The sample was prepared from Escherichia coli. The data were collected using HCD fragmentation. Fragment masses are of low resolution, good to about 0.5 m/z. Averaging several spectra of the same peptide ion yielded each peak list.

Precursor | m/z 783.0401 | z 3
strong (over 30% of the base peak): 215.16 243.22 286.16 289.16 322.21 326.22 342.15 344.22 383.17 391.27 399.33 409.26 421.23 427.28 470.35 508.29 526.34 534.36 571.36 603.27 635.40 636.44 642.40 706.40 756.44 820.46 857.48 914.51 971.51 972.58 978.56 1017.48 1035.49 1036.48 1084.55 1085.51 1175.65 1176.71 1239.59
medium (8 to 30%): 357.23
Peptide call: E[Glu->pyro-Glu]LTTVM[Oxidation]SNSFGFGGTNATLVM[Oxidation]R
Match confidence: confident
Calculated monoisotopic mass: 2346.0984 Da | Explained intensity: 47% | Taxon: Escherichia coli | Order not fixed by the main ion series: E1-T3, M6-F10, G11-F12, G14-T15, M21-R22
Interpreted peaks: 635.40 y5 | 1035.49 y10 | 409.26 b4-18 | 820.46 y7 | 706.40 y6 | 508.29 b5-18 | 1036.48 y10 isotope | 526.34 b5 | 534.36 y4 | 427.28 b4 | 978.56 y9 | 421.23 y3 | 636.44 y5 isotope | 326.22 b3 | 1239.59 y12 | 322.21 y2